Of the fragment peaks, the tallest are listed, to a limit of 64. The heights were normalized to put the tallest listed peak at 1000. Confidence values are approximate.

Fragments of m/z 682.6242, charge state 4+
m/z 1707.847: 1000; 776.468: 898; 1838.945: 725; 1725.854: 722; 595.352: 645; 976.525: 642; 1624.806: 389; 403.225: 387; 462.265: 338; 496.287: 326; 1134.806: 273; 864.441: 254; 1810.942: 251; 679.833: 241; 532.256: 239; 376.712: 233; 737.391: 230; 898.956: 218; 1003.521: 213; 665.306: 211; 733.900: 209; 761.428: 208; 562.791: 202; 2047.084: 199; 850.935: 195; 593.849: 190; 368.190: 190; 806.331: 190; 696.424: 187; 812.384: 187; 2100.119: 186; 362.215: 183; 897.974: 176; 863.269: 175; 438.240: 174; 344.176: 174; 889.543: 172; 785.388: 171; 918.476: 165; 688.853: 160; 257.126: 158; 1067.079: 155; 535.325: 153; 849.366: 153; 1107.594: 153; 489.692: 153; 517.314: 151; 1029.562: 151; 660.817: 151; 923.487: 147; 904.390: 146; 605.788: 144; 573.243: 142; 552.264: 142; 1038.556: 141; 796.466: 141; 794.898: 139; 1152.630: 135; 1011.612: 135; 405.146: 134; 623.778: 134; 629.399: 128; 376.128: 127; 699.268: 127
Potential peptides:
1. RLPEVQGVFDRDPDTLLFLLQQK, good, 90%
Chemical formula: C124H199N33O36
Calculated monoisotopic mass: 2726.4755 Da
Error: -2.9 ppm
Explained intensity: 46%
Backbone bonds with an ion: 9 of 22
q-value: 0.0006
Protein: Nuclear receptor-binding factor 2 (Nrbf2, Q8VCQ3)
Residues: 126-148
Organism: Mus musculus
Measured neutral mass: 2726.468 Da
Identified fragments: 257.126 (internal QQ), 362.215 (b6(2+)), 403.225 (y3), 496.287 (b4), 562.791 (b10-NH3(2+)), 595.352 (b5), 629.399 (y5), 776.468 (y6), 889.543 (y7), 976.525 (b17(2+)), 1067.079 (y18(2+)), 1107.594 (y19-H2O(2+)), 1624.806 (b14), 1707.847 (b15-H2O), 1725.854 (b15), 1810.942 (a16), 1838.945 (b16)

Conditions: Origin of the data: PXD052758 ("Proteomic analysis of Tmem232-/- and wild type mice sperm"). The sample was prepared from Mus musculus. Digestion: trypsin. Mass spectrometer used: timsTOF Pro. The software merged each recognised isotope cluster into one peak at charge 1.